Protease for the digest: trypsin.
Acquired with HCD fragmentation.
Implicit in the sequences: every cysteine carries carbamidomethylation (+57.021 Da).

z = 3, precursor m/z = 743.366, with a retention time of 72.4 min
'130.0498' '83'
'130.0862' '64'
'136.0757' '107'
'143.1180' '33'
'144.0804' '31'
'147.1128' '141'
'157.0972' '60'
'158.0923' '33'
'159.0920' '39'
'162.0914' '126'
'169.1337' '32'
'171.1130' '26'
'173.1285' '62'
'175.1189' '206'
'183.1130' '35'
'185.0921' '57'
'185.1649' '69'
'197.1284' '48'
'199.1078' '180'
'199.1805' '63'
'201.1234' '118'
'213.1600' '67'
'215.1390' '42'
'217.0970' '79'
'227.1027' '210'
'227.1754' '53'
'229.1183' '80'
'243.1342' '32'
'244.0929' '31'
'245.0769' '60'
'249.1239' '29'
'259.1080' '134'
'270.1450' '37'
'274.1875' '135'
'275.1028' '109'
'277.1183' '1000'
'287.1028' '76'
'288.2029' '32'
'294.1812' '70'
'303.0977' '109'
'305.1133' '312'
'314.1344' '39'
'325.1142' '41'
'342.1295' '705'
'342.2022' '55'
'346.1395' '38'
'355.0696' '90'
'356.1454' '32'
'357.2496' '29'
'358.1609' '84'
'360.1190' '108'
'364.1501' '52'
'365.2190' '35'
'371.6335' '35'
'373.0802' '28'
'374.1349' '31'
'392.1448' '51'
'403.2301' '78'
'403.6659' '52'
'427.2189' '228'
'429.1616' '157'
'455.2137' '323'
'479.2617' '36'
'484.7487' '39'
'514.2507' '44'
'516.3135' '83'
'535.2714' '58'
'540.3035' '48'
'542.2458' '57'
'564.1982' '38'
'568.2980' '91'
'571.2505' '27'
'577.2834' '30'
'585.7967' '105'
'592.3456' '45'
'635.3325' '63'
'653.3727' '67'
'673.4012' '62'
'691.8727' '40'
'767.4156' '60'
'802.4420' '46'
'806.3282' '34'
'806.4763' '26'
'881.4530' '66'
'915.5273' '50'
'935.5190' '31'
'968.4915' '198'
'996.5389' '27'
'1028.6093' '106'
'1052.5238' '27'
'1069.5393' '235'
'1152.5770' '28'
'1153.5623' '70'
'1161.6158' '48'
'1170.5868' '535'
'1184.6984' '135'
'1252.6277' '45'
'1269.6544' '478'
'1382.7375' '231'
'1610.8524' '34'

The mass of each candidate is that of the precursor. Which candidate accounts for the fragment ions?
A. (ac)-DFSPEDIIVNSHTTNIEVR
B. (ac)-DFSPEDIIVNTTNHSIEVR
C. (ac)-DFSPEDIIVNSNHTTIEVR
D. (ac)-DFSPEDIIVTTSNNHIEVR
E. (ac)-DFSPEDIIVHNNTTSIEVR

Final answer: D, (ac)-DFSPEDIIVTTSNNHIEVR. Matching b and y ions: 13 for A, 13 for B, 13 for C, 20 for D and 13 for E.

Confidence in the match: very high
Fragment assignments: y1 (175.1189), y2 (274.1875), y3 (403.2301), y4 (516.3135), y5 (653.3727), y6 (767.4156), y7 (881.4530), y8 (968.4915), y8^2+ (484.7487), y9 (1069.5393), y9^2+ (535.2714), y10 (1170.5868), y10^2+ (585.7967), y11 (1269.6544), y11^2+ (635.3325), y12 (1382.7375), y12^2+ (691.8727), y14 (1610.8524), b2 (305.1133), b3 (392.1448), y1-NH3 (158.0923), y10-H2O (1152.5770), y10-NH3 (1153.5623), y10-NH3^2+ (577.2834), y11-NH3 (1252.6277), b2-H2O (287.1028), b3-H2O (374.1349), a1 (130.0498), a2 (277.1183), a3 (364.1501), int SP-CO (157.0972), int VT-CO (173.1285), int VT-H2O (183.1130), int SP (185.0921), int IV-CO (185.1649), int PE-CO (199.1078), int II-CO (199.1805), int VT (201.1234), int IV (213.1600), int IE-CO (215.1390), int PE (227.1027), int II (227.1754), int DI (229.1183), int IE (243.1342), int ED (245.0769), int SPE (314.1344), int PED (342.1295), int DII (342.2022), int EDI (358.1609), int SPED (429.1616), int PEDI (455.2137), int HIEV (479.2617), int PEDII (568.2980)